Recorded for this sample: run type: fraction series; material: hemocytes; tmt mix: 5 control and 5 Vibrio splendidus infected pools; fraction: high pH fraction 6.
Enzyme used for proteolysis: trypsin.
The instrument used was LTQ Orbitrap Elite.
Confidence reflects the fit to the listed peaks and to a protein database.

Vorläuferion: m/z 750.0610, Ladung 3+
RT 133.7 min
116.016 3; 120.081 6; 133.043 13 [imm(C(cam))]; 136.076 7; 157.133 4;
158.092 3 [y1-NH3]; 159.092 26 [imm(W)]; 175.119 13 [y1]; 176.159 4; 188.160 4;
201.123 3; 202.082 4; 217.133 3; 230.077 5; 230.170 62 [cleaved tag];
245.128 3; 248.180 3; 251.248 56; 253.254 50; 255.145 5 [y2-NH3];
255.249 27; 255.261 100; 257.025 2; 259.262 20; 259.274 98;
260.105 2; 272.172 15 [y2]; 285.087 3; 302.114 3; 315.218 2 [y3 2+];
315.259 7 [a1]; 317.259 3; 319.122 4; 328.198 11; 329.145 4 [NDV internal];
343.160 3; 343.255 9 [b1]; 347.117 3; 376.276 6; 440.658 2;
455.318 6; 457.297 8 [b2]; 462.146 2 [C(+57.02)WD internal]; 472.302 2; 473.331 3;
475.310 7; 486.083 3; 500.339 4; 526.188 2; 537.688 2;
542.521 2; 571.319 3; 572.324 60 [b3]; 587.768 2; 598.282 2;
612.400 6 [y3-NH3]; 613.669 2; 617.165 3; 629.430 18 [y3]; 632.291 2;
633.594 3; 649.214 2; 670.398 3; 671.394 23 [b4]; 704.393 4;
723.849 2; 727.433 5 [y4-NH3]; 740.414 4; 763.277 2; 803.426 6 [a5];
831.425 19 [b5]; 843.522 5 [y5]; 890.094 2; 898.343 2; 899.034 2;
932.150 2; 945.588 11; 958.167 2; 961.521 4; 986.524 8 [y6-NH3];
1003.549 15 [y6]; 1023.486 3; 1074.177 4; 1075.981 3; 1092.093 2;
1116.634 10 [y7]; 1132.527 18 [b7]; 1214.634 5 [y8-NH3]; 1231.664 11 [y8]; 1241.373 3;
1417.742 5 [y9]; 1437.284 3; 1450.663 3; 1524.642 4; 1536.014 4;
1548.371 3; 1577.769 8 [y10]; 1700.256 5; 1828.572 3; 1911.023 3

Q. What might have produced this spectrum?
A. (+229.16)-LNDVC(+57.02)WDLC(+57.02)VDK(+229.16)PR [very high]

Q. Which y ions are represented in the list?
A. y1, y2, y3, y5, y6, y7, y8, y9 and y10.

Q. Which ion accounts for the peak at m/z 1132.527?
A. m/z 1132.527 is identified as b7, representing the first 7 residues (LNDVCWD), charge 1+.

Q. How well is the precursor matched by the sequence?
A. Against the calculated m/z of 750.0588, the error is +2.9 ppm.

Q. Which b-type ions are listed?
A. b1, b2, b3, b4, b5 and b7.